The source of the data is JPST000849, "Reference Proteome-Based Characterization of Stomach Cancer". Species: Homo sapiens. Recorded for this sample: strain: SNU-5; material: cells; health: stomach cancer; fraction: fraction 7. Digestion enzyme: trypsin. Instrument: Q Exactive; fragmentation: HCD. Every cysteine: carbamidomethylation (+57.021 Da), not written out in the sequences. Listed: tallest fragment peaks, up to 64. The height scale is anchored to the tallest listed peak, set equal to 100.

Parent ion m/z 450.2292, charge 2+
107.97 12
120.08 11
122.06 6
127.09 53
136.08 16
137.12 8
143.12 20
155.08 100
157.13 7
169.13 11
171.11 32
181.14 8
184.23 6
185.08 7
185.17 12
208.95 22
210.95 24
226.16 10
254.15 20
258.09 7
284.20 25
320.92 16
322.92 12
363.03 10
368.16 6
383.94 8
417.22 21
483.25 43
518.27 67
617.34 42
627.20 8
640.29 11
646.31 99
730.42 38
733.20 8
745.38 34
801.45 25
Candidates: {"GPVYGMNR[+6.0201]": 0.98}
Modifications: a heavy SILAC label on R8
Formula: C32[13C]6H60N12O11S
Monoisotopic mass: 898.4427 Da
Matched intensity: 44%
Backbone bonds with an ion: 4 of 7
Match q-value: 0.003
Protein's organism: Homo sapiens
Precursor neutral mass: 898.444 Da
Residues whose order the peaks leave open: G1-P2, G5-N7
Assigned peaks: b2 at 155.08, y5 at 646.31, a2 at 127.09, y4 at 483.25, y6 at 745.38, b3 at 254.15, immonium Y at 136.08, a3 at 226.16, y1 at 181.14